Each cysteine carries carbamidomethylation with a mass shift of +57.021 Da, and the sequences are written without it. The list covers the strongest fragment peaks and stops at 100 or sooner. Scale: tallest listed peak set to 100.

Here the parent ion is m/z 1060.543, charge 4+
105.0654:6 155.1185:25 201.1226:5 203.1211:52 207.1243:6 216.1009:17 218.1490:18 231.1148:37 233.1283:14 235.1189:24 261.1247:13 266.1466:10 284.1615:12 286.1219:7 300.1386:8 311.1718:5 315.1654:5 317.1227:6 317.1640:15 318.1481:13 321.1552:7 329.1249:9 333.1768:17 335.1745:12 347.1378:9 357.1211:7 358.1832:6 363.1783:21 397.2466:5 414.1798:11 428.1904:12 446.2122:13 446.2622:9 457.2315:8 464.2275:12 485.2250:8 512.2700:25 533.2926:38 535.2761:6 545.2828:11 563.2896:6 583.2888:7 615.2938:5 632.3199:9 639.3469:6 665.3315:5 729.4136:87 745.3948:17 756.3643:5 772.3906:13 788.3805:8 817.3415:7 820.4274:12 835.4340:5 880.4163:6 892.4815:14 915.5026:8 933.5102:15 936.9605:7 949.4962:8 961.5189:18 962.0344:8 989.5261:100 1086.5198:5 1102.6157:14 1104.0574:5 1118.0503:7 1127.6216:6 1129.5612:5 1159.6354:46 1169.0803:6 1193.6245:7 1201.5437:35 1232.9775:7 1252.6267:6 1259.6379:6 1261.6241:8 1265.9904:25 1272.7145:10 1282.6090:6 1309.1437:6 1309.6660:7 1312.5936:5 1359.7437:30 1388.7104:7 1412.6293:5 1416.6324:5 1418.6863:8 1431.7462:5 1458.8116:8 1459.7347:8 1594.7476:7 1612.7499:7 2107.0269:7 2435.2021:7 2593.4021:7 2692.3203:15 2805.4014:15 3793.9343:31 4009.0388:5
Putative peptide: VMSQPGMQATCAIRDPNVTFLPHQTVSIGLPYPVSLDAK (confidence 90%)
Chemical formula: C187H300N50O56S3; Calculated mass: 4238.1326 Da; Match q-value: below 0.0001; Neutral mass: 4238.143 Da
Explained peaks: y2-NH3 (201.1226), a2 (203.1211), int. PH-CO (207.1243), y2 (218.1490), b2 (231.1148), int. PY-CO (233.1283), int. PH (235.1189), int. PY (261.1247), int. PVS (284.1615), int. PGM (286.1219), b3-H2O (300.1386), int. PNV (311.1718), y3-H2O (315.1654), b3 (318.1481), int. MSQ-H2O (329.1249), y3 (333.1768), int. MSQ (347.1378), int. PHQ (363.1783), int. PVSL (397.2466), int. QPGM (414.1798), b4-H2O (428.1904), b4 (446.2122), y4 (446.2622), int. PHQT (464.2275), int. PVSLD (512.2700), y5 (533.2926), int. PHQTV (563.2896), y7 (729.4136), y8 (892.4815), y18++ (961.5189), y9 (989.5261), y10 (1102.6157), y11 (1159.6354), y34+++ (1232.9775), y12 (1272.7145), y13 (1359.7437), y14 (1458.8116), y24 (2593.4021), b35 (3793.9343), y37 (4009.0388)

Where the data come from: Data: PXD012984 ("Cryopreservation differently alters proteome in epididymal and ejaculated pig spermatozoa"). Source species: Sus scrofa domesticus. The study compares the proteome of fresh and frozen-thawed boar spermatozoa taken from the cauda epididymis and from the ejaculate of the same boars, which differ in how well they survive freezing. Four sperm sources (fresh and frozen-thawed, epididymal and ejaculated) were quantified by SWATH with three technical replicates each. Conditions of this sample: material: spermatozoa. Digestion of the proteins employed trypsin. Run on TripleTOF 5600.